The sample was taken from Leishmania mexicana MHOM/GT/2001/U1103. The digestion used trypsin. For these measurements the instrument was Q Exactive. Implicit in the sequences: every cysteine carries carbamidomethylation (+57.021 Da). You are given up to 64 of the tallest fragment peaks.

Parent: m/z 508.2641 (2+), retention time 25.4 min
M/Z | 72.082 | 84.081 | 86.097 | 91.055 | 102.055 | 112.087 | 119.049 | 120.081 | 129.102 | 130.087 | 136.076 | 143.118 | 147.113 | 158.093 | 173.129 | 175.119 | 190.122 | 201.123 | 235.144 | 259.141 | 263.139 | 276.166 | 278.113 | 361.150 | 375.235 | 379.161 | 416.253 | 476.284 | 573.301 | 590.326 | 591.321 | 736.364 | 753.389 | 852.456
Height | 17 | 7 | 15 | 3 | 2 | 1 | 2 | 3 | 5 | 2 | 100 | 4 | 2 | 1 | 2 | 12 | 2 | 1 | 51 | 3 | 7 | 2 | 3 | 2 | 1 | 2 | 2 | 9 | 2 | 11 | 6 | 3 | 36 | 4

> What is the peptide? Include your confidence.
YVYNTVTR
Estimated probability: 99%
Competing matches: none in contention

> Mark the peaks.
72.082 Imm-V, 112.087 Imm-R-17, 136.076 Imm-Y, 158.093 y1-17, 173.129 TV-28 internal, 175.119 y1, 201.123 TV internal, 235.144 a2, 259.141 y2-17, 263.139 b2, 276.166 y2, 278.113 YN internal, 361.150 YNT-18 internal, 375.235 y3, 379.161 YNT internal, 476.284 y4, 573.301 y5-17, 590.326 y5, 736.364 y6-17, 753.389 y6, 852.456 y7

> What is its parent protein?
Eukaryotic translation initiation factor 3 subunit 8 (LMXM_36_6980, E9AUD5), residues 541 to 548.